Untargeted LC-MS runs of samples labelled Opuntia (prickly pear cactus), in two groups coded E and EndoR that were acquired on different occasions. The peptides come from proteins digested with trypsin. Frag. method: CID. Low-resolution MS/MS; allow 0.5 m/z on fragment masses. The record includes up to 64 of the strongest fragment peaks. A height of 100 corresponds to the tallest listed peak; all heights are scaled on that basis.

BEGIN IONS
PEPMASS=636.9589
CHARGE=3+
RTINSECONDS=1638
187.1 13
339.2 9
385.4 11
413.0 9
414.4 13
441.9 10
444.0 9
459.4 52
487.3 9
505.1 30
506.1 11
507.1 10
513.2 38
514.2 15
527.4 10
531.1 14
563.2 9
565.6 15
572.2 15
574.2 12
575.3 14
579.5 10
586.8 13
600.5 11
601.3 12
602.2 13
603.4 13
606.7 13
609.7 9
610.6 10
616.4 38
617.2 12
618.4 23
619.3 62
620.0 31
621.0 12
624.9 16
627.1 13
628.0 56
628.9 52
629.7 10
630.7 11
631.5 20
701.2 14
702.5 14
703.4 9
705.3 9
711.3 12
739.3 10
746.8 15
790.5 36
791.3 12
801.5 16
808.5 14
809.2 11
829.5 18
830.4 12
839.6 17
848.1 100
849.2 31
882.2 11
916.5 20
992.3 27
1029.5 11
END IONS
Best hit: TLDSAHHDDFHQPNFK - 0.99
Formula: C84H117N25O27; Calculated mass: 1907.8551 Da; Precursor error: -0.1 ppm; Intensity explained: 29%; Precursor neutral mass: 1907.855 Da; Order taken from the database: F10-Q12, P13-N14, F15-K16
Ion assignments: {"y4": 505.1, "y7++": 459.4, "y9++": 574.2, "y11++": 711.3, "y12++": 746.8, "y13++": 790.5, "y13+++": 527.4, "y14++": 848.1, "y15+++": 603.4, "b9": 992.3, "b14++": 808.5, "a2": 187.1, "y4 M+1": 506.1}